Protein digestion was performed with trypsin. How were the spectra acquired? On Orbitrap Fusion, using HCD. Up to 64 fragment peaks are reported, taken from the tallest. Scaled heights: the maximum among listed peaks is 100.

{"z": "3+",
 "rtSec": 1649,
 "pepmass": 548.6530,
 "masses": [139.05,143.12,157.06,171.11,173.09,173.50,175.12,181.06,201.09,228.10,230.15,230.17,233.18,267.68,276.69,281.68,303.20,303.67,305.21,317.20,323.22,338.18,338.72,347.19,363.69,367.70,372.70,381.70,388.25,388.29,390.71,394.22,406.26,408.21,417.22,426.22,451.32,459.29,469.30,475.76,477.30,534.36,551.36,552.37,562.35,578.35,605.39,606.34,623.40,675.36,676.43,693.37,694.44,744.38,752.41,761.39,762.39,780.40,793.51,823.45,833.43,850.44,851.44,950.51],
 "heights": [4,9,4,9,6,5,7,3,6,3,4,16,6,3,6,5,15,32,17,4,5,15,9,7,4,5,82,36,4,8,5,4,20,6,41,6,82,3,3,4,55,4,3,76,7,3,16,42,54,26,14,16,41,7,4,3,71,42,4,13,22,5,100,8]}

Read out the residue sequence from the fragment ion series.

Precursor m/z 548.6530 at 3+ works out to 1642.937 Da neutral mass.

Series: y; read from: C-terminus; start: water plus a proton (19.018):
y1 451.32: +432.30 = K(+304.21)
y2 552.37: +101.05 = T
y3 623.40: +71.03 = A
y4 694.44: +71.04 = A
y5 793.51: +99.07 = V
Gap between the last y ion and the whole peptide (MH+): 850.43 = an unread stretch

Starting from a proton (1.007), the b series reads from the N-terminus:
b1 406.26: +405.25 = T with the terminal +304.21
b2 477.30: +71.04 = A
b3 606.34: +129.04 = E
b4 693.37: +87.03 = S
b5 780.40: +87.03 = S
b6 851.44: +71.04 = A
b7 950.51: +99.07 = V

Record: peptide (tmtpro)-TAESSAVAATK(tmtpro), matched; mass 1642.939 Da, calculated.

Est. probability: 0.99
Fragment matches:
  451.32 y1
  552.37 y2
  276.69 y2^2
  623.40 y3
  694.44 y4
  793.51 y5
  406.26 b1
  477.30 b2
  606.34 b3
  693.37 b4
  780.40 b5
  851.44 b6
  950.51 b7
  534.36 y2-18
  267.68 y2-18^2
  605.39 y3-18
  303.20 y3-18^2
  676.43 y4-18
  338.72 y4-18^2
  388.25 y5-18^2
  459.29 b2-18
  675.36 b4-18
  762.39 b5-18
  833.43 b6-18
  578.35 a3
  752.41 a5
  823.45 a6
  143.12 internal AV-28
  171.11 internal AV
  173.09 internal AT
  201.09 internal AE
  305.21 intact tag